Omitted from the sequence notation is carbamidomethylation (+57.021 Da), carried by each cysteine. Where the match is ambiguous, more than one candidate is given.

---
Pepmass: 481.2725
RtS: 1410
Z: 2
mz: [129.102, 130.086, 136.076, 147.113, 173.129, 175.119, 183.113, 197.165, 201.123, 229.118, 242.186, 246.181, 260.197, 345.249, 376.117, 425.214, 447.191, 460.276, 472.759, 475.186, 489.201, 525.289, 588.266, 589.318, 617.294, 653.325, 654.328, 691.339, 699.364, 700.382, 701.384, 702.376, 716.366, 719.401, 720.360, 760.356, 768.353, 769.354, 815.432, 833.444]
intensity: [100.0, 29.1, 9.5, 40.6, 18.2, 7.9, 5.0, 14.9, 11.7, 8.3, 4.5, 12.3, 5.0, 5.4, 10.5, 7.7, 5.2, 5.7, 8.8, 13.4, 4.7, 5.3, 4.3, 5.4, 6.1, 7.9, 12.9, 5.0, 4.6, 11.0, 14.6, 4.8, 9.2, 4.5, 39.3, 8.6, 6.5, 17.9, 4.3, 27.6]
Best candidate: KIMEDVVK - 0.99
Mods: none
Chemical formula: C42H76N10O13S
Calculated mass: 960.5314 Da
Precursor error: -1.0 ppm
Matched intensity: 62%
Bonds covered: 7 of 7
Order not fixed by the main ion series: none
Fragment matches: 129.10 is y1-H2O; 147.11 is y1; 720.36 is y6; 130.09 is y1-NH3; 833.44 is y7; 475.19 is internal-MEDV; 246.18 is y2; 376.12 is internal-MED; 716.37 is b6; 472.76 is p-NH3 2+; 617.29 is b5; 460.28 is y4; 345.25 is y3; 589.32 is y5; 489.20 is internal-IMED; 242.19 is b2; 815.43 is b7

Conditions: Recorded for this sample: organism: Metallosphaera javensis and Candidatus Micrarchaeota ARM-1; material: whole cells; treatment: co-culture with symbiont ARM-1. Enzymatic digestion was performed using trypsin. Mass spectrometer Orbitrap Exploris 480, fragmentation HCD.